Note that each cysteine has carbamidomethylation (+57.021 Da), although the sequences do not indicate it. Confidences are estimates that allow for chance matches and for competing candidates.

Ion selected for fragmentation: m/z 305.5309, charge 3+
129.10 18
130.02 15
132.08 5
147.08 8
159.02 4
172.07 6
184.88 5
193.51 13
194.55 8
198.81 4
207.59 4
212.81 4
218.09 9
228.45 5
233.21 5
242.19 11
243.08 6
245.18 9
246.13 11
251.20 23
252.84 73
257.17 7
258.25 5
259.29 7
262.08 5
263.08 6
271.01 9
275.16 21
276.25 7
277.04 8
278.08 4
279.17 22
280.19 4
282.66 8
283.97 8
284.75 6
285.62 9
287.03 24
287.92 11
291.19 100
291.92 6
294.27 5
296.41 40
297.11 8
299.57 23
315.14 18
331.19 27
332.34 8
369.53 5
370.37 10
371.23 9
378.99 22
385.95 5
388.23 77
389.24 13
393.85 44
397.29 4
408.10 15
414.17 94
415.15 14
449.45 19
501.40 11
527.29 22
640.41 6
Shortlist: {"(+43.01)-DRVLIKK": "80%", "HLYIIKK": "5%"}
The evidence is split between these peptides.
Observed mass: 913.571 Da
Fragment ions (top candidate): 147.08 [y1 +K]; 275.16 [y2 +K]; 388.23 [y3 +I]; 501.40 [y4 +L]; 251.20 [y4^2+]; 378.99 [y6^2+ +RV]; 252.84 [y6^3+]; 159.02 [b1 +(+43.01)-D]; 315.14 [b2 +R]; 414.17 [b3 +V]; 527.29 [b4 +L]; 640.41 [b5 +I]; 129.10 [y1-H2O]; 297.11 [b2-H2O]; 299.57 [parent-H2O^3+]; 389.24 [y3 isotope]; 415.15 [b3 isotope]

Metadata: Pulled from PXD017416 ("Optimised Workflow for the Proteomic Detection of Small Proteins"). This one is from Bacillus subtilis subsp. subtilis str. 168. Experimental condition: strain: 168 trp+; material: cells; extract: Lys-C digest; method: LTQ Orbitrap Elite, CID. Fragmentation technique: CID. Fragments were measured at unit resolution, so match them within 0.5 m/z.